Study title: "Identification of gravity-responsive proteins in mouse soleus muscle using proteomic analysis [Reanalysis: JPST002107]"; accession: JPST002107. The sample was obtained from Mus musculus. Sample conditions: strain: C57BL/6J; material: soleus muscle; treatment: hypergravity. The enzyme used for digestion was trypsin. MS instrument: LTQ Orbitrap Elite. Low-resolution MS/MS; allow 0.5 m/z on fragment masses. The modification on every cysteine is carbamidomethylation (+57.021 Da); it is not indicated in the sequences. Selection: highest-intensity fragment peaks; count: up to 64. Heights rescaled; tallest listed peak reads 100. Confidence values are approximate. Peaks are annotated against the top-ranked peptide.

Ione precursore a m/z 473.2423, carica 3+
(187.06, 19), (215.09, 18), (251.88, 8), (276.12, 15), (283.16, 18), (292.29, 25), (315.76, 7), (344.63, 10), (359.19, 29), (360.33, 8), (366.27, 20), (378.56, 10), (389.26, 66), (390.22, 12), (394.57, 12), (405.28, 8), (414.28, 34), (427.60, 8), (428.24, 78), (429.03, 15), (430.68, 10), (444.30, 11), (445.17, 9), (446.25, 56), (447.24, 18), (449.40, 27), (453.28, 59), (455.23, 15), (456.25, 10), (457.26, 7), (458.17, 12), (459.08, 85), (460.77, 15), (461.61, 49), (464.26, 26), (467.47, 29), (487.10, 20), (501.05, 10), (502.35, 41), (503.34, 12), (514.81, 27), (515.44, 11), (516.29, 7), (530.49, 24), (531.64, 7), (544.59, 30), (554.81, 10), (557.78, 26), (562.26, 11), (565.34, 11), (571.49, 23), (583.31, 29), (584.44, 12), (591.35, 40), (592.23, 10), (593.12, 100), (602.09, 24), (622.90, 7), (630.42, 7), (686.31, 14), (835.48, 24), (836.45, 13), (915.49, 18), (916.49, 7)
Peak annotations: b2 at 276.12, b3 at 389.26, b6^2 at 394.57, precursor-18^3 at 467.47, b8^2 at 514.81, y9^2 at 515.44, b5 at 686.31
First choice: KFIDCTLKAGDK with a sodium ion in place of a proton (+21.982 Da) (unlocalised), probability 0.85
Protein's organism: Mus musculus